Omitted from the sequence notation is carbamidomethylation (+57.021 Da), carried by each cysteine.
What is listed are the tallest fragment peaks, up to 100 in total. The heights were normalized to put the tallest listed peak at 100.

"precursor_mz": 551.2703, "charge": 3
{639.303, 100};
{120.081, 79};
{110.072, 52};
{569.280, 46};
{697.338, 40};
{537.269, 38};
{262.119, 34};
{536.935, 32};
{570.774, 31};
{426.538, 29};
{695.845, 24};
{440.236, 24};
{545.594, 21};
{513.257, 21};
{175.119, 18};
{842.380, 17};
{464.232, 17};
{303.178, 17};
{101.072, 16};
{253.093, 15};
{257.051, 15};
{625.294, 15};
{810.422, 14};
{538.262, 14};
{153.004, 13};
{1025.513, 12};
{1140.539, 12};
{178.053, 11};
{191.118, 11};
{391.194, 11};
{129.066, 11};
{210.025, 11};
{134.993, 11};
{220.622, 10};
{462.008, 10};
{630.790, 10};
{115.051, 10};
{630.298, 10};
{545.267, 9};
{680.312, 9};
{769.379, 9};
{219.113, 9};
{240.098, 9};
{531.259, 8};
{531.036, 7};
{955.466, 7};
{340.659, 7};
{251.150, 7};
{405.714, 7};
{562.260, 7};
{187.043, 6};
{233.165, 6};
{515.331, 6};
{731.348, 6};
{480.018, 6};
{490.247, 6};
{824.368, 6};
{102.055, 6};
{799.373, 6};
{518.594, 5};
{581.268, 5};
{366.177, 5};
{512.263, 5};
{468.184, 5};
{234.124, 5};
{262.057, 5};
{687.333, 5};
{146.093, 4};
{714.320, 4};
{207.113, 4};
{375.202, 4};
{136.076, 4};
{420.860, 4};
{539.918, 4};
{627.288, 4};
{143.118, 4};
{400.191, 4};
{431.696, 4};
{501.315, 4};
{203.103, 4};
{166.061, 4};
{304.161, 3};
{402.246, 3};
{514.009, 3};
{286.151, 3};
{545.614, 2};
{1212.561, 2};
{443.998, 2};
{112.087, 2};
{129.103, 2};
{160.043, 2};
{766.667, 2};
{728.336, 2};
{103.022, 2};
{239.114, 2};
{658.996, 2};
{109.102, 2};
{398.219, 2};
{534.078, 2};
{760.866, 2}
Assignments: 175.119 (y1 +R), 303.178 (y2 +Q), 440.236 (y3 +H), 220.622 (y3^2), 569.280 (y4 +E), 697.338 (y5 +Q), 810.422 (y6 +L), 405.714 (y6^2), 1025.513 (y8 +SQ), 513.257 (y8^2), 1140.539 (y9 +D), 570.774 (y9^2), 639.303 (y10^2 +H), 426.538 (y10^3), 695.845 (y11^2 +I), 464.232 (y11^3), 769.379 (y12^2 +F), 115.051 (b1 +(carb)-A), 262.119 (b2 +F), 375.202 (b3 +I), 512.263 (b4 +H), 627.288 (b5 +D), 714.320 (b6 +S), 842.380 (b7 +Q), 955.466 (b8 +L), 1212.561 (b10 +QE), 286.151 (y2-NH3), 680.312 (y5-NH3), 340.659 (y5-NH3^2), 562.260 (y9-NH3^2), 630.298 (y10-H2O^2), 630.790 (y10-NH3^2), 687.333 (y11-NH3^2), 760.866 (y12-NH3^2), 824.368 (b7-H2O), 234.124 (a2), 545.267 (precursor-H2O^3), 545.594 (precursor-NH3^3), 251.150 (internal IH), 253.093 (internal HD), 366.177 (internal IHD), 398.219 (internal FIH), 468.184 (internal HDSQ), 101.072 (Imm-Q), 102.055 (Imm-E), 110.072 (Imm-H), 112.087 (Imm-R-NH3), 120.081 (Imm-F)
Potential peptides: {"(carb)-AFIHDSQLQEHQR": 0.99}
Chemical formula: C70H106N24O23
Monoisotopic mass: 1650.7863 Da
Matched intensity: 69%
Precursor neutral mass: 1650.789 Da
Order not shown by the fragments: none

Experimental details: This sample is of Homo sapiens origin. Sample details: strain: U2OS; material: cells; method: Q Exactive HF; fraction: F2. The sample was digested using trypsin. Fragmentation was carried out by HCD.